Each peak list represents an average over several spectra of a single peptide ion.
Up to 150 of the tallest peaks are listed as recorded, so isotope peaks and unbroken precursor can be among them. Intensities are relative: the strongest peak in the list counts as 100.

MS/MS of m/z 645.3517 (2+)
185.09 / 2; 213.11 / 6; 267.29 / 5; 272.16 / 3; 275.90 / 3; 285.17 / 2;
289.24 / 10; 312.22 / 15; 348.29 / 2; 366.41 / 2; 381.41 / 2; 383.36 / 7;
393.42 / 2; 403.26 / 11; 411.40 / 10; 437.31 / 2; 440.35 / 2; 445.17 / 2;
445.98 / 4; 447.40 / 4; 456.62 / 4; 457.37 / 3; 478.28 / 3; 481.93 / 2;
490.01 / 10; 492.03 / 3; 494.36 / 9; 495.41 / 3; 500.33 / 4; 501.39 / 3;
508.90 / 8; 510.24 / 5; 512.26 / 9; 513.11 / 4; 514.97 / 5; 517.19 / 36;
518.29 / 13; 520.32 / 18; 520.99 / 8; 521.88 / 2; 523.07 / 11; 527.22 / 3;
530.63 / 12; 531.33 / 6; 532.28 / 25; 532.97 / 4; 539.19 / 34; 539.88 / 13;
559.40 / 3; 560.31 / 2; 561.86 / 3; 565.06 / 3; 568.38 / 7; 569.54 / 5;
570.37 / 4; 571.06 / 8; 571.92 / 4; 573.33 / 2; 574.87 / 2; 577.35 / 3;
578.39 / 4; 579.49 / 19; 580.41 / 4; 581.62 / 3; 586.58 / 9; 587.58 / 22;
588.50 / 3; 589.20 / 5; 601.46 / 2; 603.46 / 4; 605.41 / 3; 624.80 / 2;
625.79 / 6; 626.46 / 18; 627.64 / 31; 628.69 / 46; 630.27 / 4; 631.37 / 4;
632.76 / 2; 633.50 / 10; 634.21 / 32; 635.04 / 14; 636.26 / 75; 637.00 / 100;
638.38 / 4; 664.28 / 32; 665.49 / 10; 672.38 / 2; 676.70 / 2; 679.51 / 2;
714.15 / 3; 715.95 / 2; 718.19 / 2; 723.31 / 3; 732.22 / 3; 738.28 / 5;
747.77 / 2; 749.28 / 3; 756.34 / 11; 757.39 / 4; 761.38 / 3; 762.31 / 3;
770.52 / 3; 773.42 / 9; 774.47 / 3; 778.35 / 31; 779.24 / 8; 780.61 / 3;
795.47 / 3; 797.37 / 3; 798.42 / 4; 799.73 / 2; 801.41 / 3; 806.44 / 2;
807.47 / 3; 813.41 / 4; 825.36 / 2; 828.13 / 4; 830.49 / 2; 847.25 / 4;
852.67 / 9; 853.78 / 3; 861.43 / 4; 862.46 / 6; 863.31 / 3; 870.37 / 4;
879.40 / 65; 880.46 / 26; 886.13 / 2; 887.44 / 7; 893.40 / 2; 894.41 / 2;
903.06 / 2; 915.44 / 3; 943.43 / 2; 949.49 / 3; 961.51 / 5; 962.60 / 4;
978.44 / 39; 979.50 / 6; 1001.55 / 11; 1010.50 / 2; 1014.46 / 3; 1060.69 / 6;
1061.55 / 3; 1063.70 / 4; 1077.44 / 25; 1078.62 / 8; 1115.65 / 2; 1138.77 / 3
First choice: VIVVTNFNNNR (0.99)
Chemical formula: C56H92N18O17
Calculated mass: 1288.6888 Da
Residues whose order the peaks leave open: V1-I2
Assignments: 289.24 -> y2, 403.26 -> y3, 517.19 -> y4, 664.28 -> y5, 778.35 -> y6, 879.40 -> y7, 978.44 -> y8, 490.01 -> y8^2, 1077.44 -> y9, 539.19 -> y9^2, 213.11 -> b2, 312.22 -> b3, 411.40 -> b4, 512.26 -> b5, 626.46 -> b6, 773.42 -> b7, 887.44 -> b8, 1001.55 -> b9, 1115.65 -> b10, 272.16 -> y2-NH3, 861.43 -> y7-H2O, 494.36 -> b5-H2O, 756.34 -> b7-NH3, 636.26 -> precursor-H2O^2, 495.41 -> b5-H2O M+1, 513.11 -> b5 M+1, 518.29 -> y4 M+1, 757.39 -> b7-NH3 M+1, 774.47 -> b7 M+1, 779.24 -> y6 M+1, 880.46 -> y7 M+1, 979.50 -> y8 M+1, 1078.62 -> y9 M+1

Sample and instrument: Organism(s): Plasmodium falciparum. Fragment ions were generated by CID. MS2 resolution: low (0.5 m/z tolerance).